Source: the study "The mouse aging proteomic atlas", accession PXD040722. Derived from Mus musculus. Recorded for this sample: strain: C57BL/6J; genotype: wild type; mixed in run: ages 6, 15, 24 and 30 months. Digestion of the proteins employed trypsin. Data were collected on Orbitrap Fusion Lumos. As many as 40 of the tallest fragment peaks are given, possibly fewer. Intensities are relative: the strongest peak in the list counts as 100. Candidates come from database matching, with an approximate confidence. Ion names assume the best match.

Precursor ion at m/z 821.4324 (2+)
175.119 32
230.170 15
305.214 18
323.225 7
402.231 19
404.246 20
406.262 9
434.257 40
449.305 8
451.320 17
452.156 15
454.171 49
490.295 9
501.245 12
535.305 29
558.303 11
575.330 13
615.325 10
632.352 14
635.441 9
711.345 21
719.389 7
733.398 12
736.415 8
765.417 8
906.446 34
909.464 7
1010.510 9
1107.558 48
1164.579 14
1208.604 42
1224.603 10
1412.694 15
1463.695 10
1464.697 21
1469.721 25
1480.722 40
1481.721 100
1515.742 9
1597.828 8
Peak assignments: 175.12 is y1 | 575.33 is y5 | 733.40 is y7 | 1107.56 is y10 | 1208.60 is y11 | 434.26 is b1 | 535.31 is b2 | 632.35 is b3 | 719.39 is b4 | 909.46 is b5 | 1010.51 is b6 | 1164.58 is b8 | 558.30 is y5-17 | 615.33 is y6-17 | 906.45 is y8-17 | 406.26 is a1 | 305.21 is whole tag
Sequences that fit:
1. (tmtpro)-ETPSW(kyn)TGPGFVR 90%
Mods: a TMTpro tag on the N-terminus and oxidation to kynurenine on W5
Calculated mass: 1640.8483 Da
Mass error: +1.2 ppm
Share of listed intensity explained: 44%
Bond coverage: 9 of 11
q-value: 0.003
From protein: Laminin subunit beta-2 (Lamb2, Q61292)
Species: Mus musculus
Observed mass: 1640.850 Da
Order not fixed by the main ion series: G9-V11